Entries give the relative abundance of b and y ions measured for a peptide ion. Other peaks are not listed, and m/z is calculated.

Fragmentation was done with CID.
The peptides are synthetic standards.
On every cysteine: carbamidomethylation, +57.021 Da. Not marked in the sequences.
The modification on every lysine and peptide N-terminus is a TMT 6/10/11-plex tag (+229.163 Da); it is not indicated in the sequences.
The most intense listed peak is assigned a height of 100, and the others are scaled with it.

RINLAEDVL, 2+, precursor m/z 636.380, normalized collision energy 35
399.263   2 b5^2+
463.785   7 b6^2+
521.298   100 b7^2+
570.832   28 b8^2+
613.398   2 b3
797.519   1 b5
926.562   2 b6
1041.589   3 b7

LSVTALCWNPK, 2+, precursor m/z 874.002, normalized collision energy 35
343.254   17 b1
376.276   23 y1
430.286   19 b2
473.328   100 y2
529.355   20 b3
587.371   23 y3
630.402   20 b4
659.363   1 y9^2+
701.440   41 b5
702.879   7 y10^2+
773.451   27 y4
814.524   43 b6
933.481   41 y5
974.554   26 b7
1046.565   25 y6
1117.603   23 y7
1160.634   19 b8
1218.650   29 y8
1274.677   75 b9
1317.719   9 y9
1371.729   7 b10
1404.751   24 y10

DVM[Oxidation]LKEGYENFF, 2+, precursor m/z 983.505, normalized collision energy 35
313.155   1 y2
345.197   27 b1
444.266   10 b2
591.301   4 b3
595.846   14 b6^2+
624.357   6 b7^2+
704.385   4 b4
705.889   10 b8^2+
761.876   4 y10^2+
770.410   42 b9^2+
827.432   86 b10^2+
900.966   100 b11^2+
905.368   9 y7
1061.643   10 b5
1190.686   7 b6
1247.707   2 b7
1262.625   9 y8
1375.710   7 y9
1410.770   3 b8
1522.745   3 y10
1539.813   2 b9
1621.813   11 y11

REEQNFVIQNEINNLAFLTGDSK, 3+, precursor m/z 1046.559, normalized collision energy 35
376.276   5 y1
386.271   2 b1
443.733   3 b5^2+
463.308   52 y2
515.314   4 b2
517.267   7 b6^2+
566.801   9 b7^2+
578.335   8 y3
590.842   1 y9^2+
623.343   8 b8^2+
635.356   41 y4
644.357   5 b3
687.372   8 b9^2+
736.404   73 y5
744.394   15 b10^2+
772.415   4 b4
808.915   33 b11^2+
849.488   52 y6
865.457   15 b12^2+
886.458   5 b5
922.479   29 b13^2+
946.999   4 y15^2+
979.500   79 b14^2+
996.556   67 y7
1003.541   5 y16^2+
1033.526   5 b6
1036.042   21 b15^2+
1067.593   57 y8
1071.561   100 b16^2+
1132.595   24 b7
1145.095   98 b17^2+
1180.677   14 y9
1201.637   89 b18^2+
1245.679   25 b8
1247.661   4 y20^2+
1252.161   49 b19^2+
1280.672   12 b20^2+
1294.720   11 y10
1338.185   60 b21^2+
1373.737   14 b9
1381.701   9 b22^2+
1408.763   21 y11
1487.780   4 b10
1521.847   7 y12
1616.823   5 b11
1650.890   3 y13
1729.907   5 b12
1764.933   5 y14
1843.950   2 b13
1892.992   2 y15
1957.993   1 b14

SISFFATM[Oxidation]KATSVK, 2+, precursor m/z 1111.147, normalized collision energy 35
317.202   4 b1
376.276   100 y1
430.286   15 b2
475.344   14 y2
517.318   10 b3
562.376   21 y3
663.424   25 y4
664.387   19 b4
670.405   8 y8^2+
705.923   3 y9^2+
734.461   24 y5
744.420   1 b9^2+
779.939   10 b10^2+
811.455   32 b5
830.463   6 b11^2+
852.992   58 y11^2+
873.979   12 b12^2+
882.492   51 b6
896.508   8 y12^2+
923.513   17 b13^2+
953.050   32 y13^2+
983.540   18 b7
1091.719   14 y6
1130.575   4 b8
1238.754   8 y7
1339.802   18 y8
1410.839   18 y9
1487.833   14 b9
1557.907   10 y10
1558.870   19 b10
1659.918   11 b11
1704.976   6 y11
1746.950   10 b12
1792.008   14 y12
1846.018   31 b13
1905.092   4 y13

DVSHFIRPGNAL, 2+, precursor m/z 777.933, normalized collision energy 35
314.182   2 y6^2+
317.182   2 y3
345.197   86 b1
370.724   4 y7^2+
444.266   28 b2
464.758   8 b6^2+
471.256   26 y5
512.788   16 y9^2+
531.298   35 b3
542.809   36 b7^2+
556.304   4 y10^2+
591.335   5 b8^2+
605.838   11 y11^2+
619.846   14 b9^2+
627.357   44 y6
668.357   48 b4
676.867   31 b10^2+
712.386   100 b11^2+
740.441   60 y7
815.425   43 b5
887.510   49 y8
928.509   40 b6
1024.569   53 y9
1084.610   26 b7
1111.601   60 y10
1181.663   1 b8
1210.669   66 y11